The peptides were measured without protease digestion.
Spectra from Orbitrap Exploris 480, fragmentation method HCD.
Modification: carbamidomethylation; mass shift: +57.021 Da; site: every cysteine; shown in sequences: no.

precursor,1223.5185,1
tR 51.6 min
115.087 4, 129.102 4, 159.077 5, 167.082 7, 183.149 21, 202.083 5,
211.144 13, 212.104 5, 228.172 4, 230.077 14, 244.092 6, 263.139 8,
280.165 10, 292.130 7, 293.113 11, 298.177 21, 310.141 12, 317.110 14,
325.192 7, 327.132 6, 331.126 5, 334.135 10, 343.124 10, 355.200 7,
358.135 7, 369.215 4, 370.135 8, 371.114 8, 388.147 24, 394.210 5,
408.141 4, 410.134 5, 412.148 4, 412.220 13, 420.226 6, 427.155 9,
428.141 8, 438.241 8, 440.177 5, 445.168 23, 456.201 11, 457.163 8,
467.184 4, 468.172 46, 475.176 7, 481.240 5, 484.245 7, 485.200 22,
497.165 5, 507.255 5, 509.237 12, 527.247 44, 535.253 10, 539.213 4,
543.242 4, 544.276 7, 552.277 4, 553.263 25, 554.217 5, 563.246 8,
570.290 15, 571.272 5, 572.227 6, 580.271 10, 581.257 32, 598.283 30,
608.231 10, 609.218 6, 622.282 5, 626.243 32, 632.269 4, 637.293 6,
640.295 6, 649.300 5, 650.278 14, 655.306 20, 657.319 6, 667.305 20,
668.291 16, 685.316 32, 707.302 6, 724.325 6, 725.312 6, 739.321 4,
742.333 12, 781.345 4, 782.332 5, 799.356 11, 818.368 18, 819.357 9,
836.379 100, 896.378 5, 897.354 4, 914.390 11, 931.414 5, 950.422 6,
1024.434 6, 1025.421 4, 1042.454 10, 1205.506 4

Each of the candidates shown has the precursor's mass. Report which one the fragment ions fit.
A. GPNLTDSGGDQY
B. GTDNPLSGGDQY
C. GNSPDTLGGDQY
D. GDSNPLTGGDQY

B = GTDNPLSGGDQY. b and y ions with a match: 9 for A, 15 for B, 8 for C and 7 for D.

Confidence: almost certain, 99%
Peak annotations: {"836.379": "y_8+", "527.247": "PLSGGD internal", "685.316": "b_7+", "626.243": "y_6+", "581.257": "b_6-NH3+", "598.283": "b_6+", "388.147": "b_4+", "485.200": "b_5+", "298.177": "PLS internal", "183.149": "PL-CO internal", "667.305": "b_7-H2O+", "818.368": "y_8-H2O+", "668.291": "b_7-NH3+", "570.290": "a_6+", "230.077": "DN internal", "317.110": "SGGD internal", "211.144": "PL internal", "412.220": "NPLS internal", "310.141": "y_2+", "742.333": "b_8+", "914.390": "b_10+", "799.356": "b_9+", "580.271": "b_6-H2O+", "280.165": "PLS-H2O internal", "1042.454": "b_11+", "608.231": "y_6-H2O+", "819.357": "y_8-NH3+", "358.135": "GGDQ internal", "292.130": "y_2-H2O+", "355.200": "PLSG internal", "327.132": "DNP internal", "244.092": "DQ internal", "1024.434": "b_11-H2O+", "609.218": "y_6-NH3+", "950.422": "y_9+", "725.312": "b_8-NH3+", "657.319": "a_7+", "724.325": "b_8-H2O+", "202.083": "SGG internal", "896.378": "b_10-H2O+", "782.332": "b_9-NH3+", "159.077": "b_2+", "212.104": "NP internal", "331.126": "TDN internal", "539.213": "y_5+", "1025.421": "b_11-NH3+", "897.354": "b_10-NH3+", "781.345": "b_9-H2O+", "1205.506": "p-H2O+", "739.321": "y_7+"}